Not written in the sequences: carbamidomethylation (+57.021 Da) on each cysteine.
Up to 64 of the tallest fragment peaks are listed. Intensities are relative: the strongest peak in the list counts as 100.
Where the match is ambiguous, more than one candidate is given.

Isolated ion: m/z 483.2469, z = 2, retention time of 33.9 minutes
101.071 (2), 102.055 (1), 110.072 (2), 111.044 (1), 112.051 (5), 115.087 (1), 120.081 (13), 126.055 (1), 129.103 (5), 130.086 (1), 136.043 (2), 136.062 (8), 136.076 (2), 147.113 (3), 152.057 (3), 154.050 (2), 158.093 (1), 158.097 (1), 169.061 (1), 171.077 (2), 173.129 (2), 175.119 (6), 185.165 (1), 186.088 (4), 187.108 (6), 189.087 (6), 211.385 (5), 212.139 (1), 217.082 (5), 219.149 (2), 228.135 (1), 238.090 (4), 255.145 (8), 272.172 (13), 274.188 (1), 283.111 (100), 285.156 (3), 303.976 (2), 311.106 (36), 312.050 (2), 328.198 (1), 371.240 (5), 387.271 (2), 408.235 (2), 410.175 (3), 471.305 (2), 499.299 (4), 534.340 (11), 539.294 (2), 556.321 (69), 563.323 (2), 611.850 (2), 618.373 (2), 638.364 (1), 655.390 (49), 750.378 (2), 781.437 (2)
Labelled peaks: 175.119 y1 +R; 272.172 y2 +P; 371.240 y3 +V; 499.299 y4 +Q; 556.321 y5 +G; 655.390 y6 +V; 328.198 y6(2+); 311.106 b2 +M[Dioxidation]F; 410.175 b3 +V; 158.093 y1-17; 255.145 y2-17; 539.294 y5-17; 638.364 y6-17; 136.043 a1; 283.111 a2; 186.088 int(GQ); 228.135 int(QV); 285.156 int(VGQ); 101.071 Q immonium; 120.081 F immonium
Best match: M[Dioxidation]FVGQVPR
Probability: 85%
Modified residues: dioxidation on M1 | Intensity explained: 76% | Cleavages seen: 6 of 7 | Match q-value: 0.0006 | Source protein: CUGBP Elav-like family member 1 (Celf1, P28659) | Neutral mass: 964.479 Da

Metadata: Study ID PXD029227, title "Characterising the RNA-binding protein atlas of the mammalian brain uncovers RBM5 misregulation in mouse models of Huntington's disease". The sample is from Mus musculus. Protease: trypsin. Peptide fragmentation: HCD.